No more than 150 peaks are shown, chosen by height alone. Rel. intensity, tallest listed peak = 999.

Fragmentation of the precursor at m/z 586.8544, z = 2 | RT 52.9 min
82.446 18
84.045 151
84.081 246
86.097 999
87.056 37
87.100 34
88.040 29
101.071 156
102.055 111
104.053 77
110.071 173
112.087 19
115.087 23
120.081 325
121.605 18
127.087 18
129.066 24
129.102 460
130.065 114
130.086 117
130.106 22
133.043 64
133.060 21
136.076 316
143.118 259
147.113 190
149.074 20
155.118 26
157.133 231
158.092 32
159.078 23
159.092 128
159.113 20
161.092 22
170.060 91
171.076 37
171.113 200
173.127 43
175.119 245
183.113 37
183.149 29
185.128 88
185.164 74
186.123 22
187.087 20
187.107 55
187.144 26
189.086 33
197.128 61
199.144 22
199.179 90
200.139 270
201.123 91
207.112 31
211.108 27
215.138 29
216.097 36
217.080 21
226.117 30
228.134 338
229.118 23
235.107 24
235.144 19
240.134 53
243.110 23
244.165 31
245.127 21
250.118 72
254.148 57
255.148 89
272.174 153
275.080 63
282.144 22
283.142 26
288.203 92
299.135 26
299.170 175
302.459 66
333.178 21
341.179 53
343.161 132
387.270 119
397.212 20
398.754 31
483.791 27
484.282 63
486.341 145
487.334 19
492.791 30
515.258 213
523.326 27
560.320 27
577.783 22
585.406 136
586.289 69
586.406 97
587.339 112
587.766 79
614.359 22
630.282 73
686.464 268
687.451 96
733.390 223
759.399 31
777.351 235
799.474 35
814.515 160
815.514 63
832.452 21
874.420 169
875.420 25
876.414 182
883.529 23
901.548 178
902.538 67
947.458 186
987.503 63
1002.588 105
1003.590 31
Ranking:
1. GLTSQTVVVLR [99%]
PTMs: none
Calculated monoisotopic mass: 1171.6925 Da
Precursor mass error: +1.5 ppm
Matched intensity: 31%
Bonds covered: 8 of 10
Source protein: Strictosidine synthase conserved region domain-containing protein (100118395, A0A7M7G615)
Species: Nasonia vitripennis
Measured neutral mass: 1171.694 Da
Annotated peaks: 84.045 (immonium Q-NH3), 86.097 (immonium L/I), 87.100 (immonium L/I isotope), 101.071 (immonium Q), 112.087 (immonium R-NH3), 143.118 (a2), 158.092 (y1-NH3), 171.113 (b2), 175.119 (y1), 244.165 (a3), 254.148 (b3-H2O), 288.203 (y2), 341.179 (b4-H2O), 387.270 (y3), 398.754 (y7-H2O 2+), 486.341 (y4), 492.791 (y9-H2O 2+), 686.464 (y6), 814.515 (y7), 815.514 (y7 isotope), 883.529 (y8-H2O), 901.548 (y8), 1002.588 (y9), 1003.590 (y9 isotope)
Further peaks fit a co-eluting peptide: NLAVFDGPEGR/2 at m/z 587.79, with 228.134 (b2), 299.170 (b3), 515.258 (y5), 630.282 (y6), 777.351 (y7), 947.458 (y9)

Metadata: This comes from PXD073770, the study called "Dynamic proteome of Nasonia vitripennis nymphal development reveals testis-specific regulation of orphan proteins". Derived from Nasonia vitripennis. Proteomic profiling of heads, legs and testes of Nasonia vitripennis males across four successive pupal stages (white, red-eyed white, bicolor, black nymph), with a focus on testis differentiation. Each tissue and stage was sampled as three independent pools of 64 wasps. Proteins were proteolysed with trypsin. Tandem mass spectra were obtained on Q Exactive HF.